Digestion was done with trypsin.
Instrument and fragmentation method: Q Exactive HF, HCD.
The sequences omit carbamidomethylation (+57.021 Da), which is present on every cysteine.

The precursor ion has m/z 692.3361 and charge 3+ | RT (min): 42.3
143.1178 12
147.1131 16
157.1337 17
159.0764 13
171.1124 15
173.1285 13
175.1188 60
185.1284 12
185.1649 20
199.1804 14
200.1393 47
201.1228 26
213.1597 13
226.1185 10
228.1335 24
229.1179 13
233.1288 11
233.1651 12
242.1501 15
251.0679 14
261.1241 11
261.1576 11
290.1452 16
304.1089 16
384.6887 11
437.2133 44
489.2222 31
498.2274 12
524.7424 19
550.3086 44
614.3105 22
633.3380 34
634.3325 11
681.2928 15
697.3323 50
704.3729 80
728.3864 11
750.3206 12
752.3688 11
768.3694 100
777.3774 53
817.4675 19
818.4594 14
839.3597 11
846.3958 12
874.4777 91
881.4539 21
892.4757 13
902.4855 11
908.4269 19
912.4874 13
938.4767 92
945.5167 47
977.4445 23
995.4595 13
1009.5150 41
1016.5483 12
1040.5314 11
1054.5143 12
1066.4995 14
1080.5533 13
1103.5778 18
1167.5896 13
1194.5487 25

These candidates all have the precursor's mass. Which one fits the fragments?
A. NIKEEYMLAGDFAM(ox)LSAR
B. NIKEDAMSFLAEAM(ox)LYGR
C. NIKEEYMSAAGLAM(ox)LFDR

(C)

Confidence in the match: 0.90
Close rivals: NIKEEYMSAAGLSMLFDR [0.05]
Annotation under the best match:
mz,ion
175.1188,y1 +R
290.1452,y2 +D
437.2133,y3 +F
697.3323,y5 +M(ox)L
768.3694,y6 +A
384.6887,y6++
881.4539,y7 +L
938.4767,y8 +G
1009.5150,y9 +A
1080.5533,y10 +A
1167.5896,y11 +S
228.1335,b2 +NI
614.3105,b5 +KEE
777.3774,b6 +Y
908.4269,b7 +M
995.4595,b8 +S
498.2274,b8++
1066.4995,b9 +A
1194.5487,b11 +AG
633.3380,y5-CH4SO
704.3729,y6-CH4SO
874.4777,y8-CH4SO
945.5167,y9-CH4SO
1016.5483,y10-CH4SO
1103.5778,y11-CH4SO
977.4445,b8-H2O
489.2222,b8-H2O++
524.7424,b9-H2O++
200.1393,a2
143.1178,internal-GL-CO
157.1337,internal-LA-CO
159.0764,internal-SA
171.1124,internal-GL
185.1284,internal-LA
233.1651,internal-LF-CO
242.1501,internal-AGL
261.1241,internal-M(ox)L
261.1576,internal-LF